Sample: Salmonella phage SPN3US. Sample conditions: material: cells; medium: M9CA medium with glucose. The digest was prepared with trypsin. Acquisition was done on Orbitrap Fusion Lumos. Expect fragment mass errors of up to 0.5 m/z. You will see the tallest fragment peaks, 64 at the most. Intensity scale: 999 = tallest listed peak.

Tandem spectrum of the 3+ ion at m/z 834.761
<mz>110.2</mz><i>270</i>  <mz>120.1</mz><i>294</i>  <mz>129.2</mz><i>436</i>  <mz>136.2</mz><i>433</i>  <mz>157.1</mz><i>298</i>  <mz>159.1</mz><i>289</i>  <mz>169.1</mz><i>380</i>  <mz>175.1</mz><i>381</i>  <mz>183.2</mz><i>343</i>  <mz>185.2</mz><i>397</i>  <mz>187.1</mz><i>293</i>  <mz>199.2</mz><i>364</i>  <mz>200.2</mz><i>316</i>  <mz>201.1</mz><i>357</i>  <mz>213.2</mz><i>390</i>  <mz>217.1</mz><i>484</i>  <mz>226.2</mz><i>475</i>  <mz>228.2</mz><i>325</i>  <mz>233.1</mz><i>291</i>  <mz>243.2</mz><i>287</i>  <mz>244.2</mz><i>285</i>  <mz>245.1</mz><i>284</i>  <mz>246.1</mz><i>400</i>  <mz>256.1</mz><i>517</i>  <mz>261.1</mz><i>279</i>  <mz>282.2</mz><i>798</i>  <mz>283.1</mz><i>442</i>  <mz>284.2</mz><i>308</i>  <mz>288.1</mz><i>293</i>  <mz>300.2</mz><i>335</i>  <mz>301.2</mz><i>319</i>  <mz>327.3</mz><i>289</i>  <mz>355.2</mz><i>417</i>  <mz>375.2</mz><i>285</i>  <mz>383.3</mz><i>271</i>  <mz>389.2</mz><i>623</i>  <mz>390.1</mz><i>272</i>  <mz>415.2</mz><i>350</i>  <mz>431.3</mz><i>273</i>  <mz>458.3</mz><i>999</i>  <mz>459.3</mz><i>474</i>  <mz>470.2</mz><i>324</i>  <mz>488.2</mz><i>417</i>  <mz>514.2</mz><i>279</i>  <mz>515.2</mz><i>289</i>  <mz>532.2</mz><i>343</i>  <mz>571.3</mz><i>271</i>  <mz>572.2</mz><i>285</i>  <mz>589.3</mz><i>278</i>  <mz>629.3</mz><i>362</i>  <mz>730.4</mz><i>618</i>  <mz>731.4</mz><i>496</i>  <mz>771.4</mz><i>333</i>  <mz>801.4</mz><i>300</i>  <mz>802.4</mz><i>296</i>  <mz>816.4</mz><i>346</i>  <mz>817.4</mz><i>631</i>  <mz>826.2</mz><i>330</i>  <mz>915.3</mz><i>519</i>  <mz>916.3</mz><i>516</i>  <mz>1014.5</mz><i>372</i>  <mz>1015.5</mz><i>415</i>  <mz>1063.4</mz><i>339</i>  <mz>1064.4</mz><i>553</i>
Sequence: VSLMTPYQVNQQVVNATGNPDVK (firm)
Modifications: none; Share of listed intensity explained: 31%; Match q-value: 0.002; Measured neutral mass: 2501.261 Da; Order taken from the database: V1-S2, P6-V13, T17-G18, P20-D21, V22-K23
Annotation:
- y2, 246.1
- y4, 458.3
- y5, 572.2
- y7, 730.4
- y8, 801.4
- y9, 915.3
- y10, 1014.5
- b2, 187.1
- b3, 300.2
- b4, 431.3
- b5, 532.2
- y2-18, 228.2
- b3-18, 282.2
- b5-18, 514.2
- b5-17, 515.2
- a2, 159.1
- y6 or b6, 629.3
- imm Y, 136.2